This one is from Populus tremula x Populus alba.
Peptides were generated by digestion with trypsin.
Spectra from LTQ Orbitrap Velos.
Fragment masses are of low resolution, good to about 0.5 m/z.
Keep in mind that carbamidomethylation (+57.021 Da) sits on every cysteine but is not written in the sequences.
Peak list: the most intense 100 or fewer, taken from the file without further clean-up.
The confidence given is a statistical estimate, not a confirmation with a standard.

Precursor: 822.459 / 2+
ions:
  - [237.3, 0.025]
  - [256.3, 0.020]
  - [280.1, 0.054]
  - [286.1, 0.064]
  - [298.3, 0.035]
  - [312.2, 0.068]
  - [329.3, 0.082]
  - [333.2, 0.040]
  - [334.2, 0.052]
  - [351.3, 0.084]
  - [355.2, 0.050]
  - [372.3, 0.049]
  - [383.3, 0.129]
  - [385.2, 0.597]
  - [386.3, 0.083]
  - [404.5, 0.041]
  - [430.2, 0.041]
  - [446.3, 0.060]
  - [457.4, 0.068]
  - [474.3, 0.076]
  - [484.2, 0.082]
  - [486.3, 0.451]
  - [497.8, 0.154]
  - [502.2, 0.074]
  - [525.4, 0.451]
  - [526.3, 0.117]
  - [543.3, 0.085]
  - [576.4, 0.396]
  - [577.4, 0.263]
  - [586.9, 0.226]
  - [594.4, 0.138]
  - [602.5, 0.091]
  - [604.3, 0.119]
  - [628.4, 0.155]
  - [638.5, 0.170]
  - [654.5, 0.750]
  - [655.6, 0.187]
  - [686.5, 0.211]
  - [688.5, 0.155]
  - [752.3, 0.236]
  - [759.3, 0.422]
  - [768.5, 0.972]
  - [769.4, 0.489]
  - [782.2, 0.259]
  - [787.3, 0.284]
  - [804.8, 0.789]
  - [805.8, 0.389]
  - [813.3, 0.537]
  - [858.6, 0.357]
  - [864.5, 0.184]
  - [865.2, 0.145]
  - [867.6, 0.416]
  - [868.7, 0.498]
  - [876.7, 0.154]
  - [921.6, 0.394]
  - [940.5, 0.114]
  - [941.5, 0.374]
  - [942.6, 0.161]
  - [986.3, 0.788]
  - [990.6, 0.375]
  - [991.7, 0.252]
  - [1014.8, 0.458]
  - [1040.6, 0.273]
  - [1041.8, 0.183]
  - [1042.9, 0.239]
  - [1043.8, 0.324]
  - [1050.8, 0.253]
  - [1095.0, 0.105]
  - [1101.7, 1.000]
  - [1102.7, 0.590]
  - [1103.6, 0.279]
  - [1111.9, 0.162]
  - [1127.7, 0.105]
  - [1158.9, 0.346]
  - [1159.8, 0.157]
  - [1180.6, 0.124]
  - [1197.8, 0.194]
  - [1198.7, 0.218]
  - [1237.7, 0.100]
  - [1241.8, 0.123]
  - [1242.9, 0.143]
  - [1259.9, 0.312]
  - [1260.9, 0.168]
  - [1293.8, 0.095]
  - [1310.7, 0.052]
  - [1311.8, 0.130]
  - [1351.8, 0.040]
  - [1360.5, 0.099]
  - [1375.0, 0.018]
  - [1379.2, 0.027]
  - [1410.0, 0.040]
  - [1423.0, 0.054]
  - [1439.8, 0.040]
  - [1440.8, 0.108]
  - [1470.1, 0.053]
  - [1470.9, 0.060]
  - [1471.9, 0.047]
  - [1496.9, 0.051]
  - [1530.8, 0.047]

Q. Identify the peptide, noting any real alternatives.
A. {"ATLSGISFVNPATPIR": "99%"}

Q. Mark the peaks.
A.
286.1 → b3
355.2 → b4-H2O
385.2 → y3
386.3 → y3 iso1
430.2 → b5
486.3 → y4
525.4 → b6-H2O
526.3 → b6-H2O iso1
543.3 → b6
602.5 → a7
654.5 → y6
655.6 → y6 iso1
768.5 → y7
769.4 → y7 iso1
787.3 → y15^2
813.3 → p-H2O^2
858.6 → b9-H2O
867.6 → y8
876.7 → b9
990.6 → b10
991.7 → b10 iso1
1014.8 → y9
1101.7 → y10
1102.7 → y10 iso1
1158.9 → b12
1159.8 → b12 iso1
1197.8 → y11-NH3
1241.8 → b13-H2O
1242.9 → b13-NH3
1259.9 → b13
1260.9 → b13 iso1
1470.1 → b15

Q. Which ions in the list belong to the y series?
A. y3, y4, y6, y7, y8, y9, y10 and y15.

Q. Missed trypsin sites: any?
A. Zero missed sites.